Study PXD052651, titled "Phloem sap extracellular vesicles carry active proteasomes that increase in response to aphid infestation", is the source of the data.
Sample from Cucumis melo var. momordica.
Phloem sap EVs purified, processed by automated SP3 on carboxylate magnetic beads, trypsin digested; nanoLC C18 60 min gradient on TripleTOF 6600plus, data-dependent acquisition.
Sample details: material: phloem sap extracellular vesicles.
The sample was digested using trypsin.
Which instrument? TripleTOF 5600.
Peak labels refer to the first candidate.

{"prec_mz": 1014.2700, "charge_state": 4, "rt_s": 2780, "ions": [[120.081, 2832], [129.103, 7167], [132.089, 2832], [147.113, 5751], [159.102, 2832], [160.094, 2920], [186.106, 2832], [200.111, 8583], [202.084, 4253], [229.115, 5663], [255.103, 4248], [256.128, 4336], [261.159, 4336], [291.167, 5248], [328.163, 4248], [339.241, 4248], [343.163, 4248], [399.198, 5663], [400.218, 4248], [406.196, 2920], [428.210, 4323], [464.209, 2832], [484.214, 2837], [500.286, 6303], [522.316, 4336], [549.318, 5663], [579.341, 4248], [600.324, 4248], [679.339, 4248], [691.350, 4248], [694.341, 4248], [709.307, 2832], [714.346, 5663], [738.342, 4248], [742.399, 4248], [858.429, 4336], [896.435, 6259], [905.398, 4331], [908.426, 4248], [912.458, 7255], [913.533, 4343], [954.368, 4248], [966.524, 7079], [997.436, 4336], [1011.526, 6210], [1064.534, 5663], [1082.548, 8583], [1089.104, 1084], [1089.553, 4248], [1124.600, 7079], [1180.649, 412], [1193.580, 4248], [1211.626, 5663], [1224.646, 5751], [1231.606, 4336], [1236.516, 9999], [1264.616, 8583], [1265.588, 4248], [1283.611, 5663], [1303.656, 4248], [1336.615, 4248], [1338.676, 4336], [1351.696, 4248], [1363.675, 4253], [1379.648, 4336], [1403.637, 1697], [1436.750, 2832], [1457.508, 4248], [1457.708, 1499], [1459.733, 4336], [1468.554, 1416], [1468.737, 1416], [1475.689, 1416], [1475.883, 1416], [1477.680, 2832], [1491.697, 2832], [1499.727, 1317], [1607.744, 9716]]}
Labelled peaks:
147.11 y1
261.16 y2
912.46 y7
1011.53 y8
1082.55 y9
1180.65 y21^2
1064.53 b9
1193.58 b10
1264.62 b11
1607.74 b15
129.10 y1-H2O
1363.68 y12-NH3
1351.70 y25-NH3^2
256.13 b3-H2O
328.16 internal-VNN
339.24 internal-PLK
399.20 internal-AVNN
400.22 internal-ATVQ
406.20 internal-YEL
120.08 imm. F
What it could be:
* SSVQYELKEEAASNASLATVQPLKEVAQAVNNYFLNK | fairly confident
Chemical formula: C179H285N47O60
Calculated mass: 4053.0695 Da
Mass error: -4.6 ppm